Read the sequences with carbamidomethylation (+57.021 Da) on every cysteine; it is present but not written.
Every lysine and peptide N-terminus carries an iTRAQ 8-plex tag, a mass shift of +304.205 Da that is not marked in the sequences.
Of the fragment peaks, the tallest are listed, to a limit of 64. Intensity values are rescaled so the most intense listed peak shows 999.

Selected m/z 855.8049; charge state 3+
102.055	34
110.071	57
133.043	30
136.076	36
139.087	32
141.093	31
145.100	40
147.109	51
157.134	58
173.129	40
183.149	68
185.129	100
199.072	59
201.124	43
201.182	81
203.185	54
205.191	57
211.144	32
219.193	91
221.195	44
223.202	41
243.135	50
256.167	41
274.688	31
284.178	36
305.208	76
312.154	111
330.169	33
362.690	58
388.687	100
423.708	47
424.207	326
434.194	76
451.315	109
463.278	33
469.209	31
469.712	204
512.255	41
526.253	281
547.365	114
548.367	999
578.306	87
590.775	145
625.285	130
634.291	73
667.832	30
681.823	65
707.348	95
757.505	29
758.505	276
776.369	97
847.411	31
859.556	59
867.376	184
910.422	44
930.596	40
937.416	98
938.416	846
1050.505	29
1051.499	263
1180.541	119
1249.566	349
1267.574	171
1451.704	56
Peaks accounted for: 451.315: y1 +K | 548.367: y2 +P | 274.688: y2++ | 758.505: y4 +PI | 859.556: y5 +T | 930.596: y6 +A | 463.278: b2 +GT | 578.306: b3 +D | 707.348: b4 +E | 867.376: b5 +C | 938.416: b6 +A | 1051.499: b7 +I | 1180.541: b8 +E | 1267.574: b9 +S | 1451.704: b11 +IA | 1249.566: b9-H2O | 910.422: a6 | 157.134: internal AI-CO | 173.129: internal SI-CO | 183.149: internal PI-CO | 185.129: internal AI | 201.124: internal SI | 211.144: internal PI | 243.135: internal IE | 256.167: internal ALA | 102.055: imm E | 133.043: imm C(cam)
Match: GTDECAIESIALAATPIPK
Assignment confidence: confident
Could also be: none
Molecular formula: C98[13C]14H189N27[15N]2O36S; Calculated monoisotopic mass: 2564.3981 Da; Precursor mass error: -2.0 ppm; Cleavages seen: 14 of 18; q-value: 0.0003; Measured neutral mass: 2564.393 Da; Order taken from the database: G1-T2, I10-A11, L12-A13, P16-I17

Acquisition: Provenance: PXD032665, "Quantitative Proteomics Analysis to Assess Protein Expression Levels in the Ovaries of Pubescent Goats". Sample source (organism): Capra hircus. Sample conditions: strain: Anhui white goat; material: ovary; itraq mix: prepubertal and pubertal ovaries. The digesting enzyme was trypsin. What were the spectra measured on? Q Exactive HF.